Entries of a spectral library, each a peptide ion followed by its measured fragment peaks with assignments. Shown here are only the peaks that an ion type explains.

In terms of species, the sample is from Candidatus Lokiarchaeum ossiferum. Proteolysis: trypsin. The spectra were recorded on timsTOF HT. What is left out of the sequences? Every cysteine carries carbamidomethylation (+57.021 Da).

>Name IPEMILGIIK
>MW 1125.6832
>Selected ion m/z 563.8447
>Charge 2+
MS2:
358.140|26 "internal PEM";453.216|9 "b4-H2O";471.227|8 "b4";507.305|97 "y9++";584.320|6 "b5"
641.335|8 "internal PEMILG";656.465|4 "y6";754.411|5 "b7";787.516|57 "y7";867.504|5 "b8"
898.540|7 "y8-H2O";916.551|100 "y8";1013.602|51 "y9"
Confidence in the match: confident

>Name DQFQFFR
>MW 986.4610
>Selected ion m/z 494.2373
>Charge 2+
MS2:
244.094|13 "b2";322.188|6 "y2";391.160|3 "b3";469.255|3 "y3";519.219|5 "b4"
579.307|5 "y4-H2O";597.311|28 "y4";727.359|7 "y5-NH3";744.382|100 "y5";855.409|4 "y6-NH3"
Confidence in the match: probable

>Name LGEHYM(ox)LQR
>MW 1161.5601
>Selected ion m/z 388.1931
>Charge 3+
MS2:
303.177|5 "y2";306.118|18 "internal GEH-H2O";324.128|30 "internal GEH";400.214|38 "y6-CH4SO++";416.262|12 "y3"
432.210|25 "y6++";485.726|4 "b8-H2O++";487.191|12 "internal GEHY";493.246|44 "y8-CH4SO++";496.744|5 "y7++"
499.300|34 "y4-CH4SO";516.245|5 "y8-H2O++";516.728|4 "y8-NH3++";525.246|53 "y8++";563.295|31 "y4"
662.361|100 "y5-CH4SO";726.362|46 "y5";747.311|4 "b6";863.435|5 "y6"
Confidence in the match: confident

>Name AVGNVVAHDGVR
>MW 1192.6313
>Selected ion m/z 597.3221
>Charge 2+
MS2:
327.666|14 "y6++";331.206|28 "y3";342.180|12 "b4";377.204|12 "y7++";441.251|38 "b5"
446.237|10 "y4";475.245|8 "y9-NH3++";503.750|17 "y10-NH3++";512.270|36 "y10++";540.308|12 "b6"
561.809|17 "y11++";583.298|27 "y5";588.319|9 "p-H2O++";588.819|67 "p-NH3++";594.322|9 "b7-NH3"
636.319|13 "y6-H2O";654.333|100 "y6";736.381|9 "y7-NH3";748.409|19 "b8";753.394|82 "y7"
852.466|49 "y8";966.503|9 "y9";1006.503|31 "y10-NH3";1023.521|40 "y10"
Confidence in the match: confident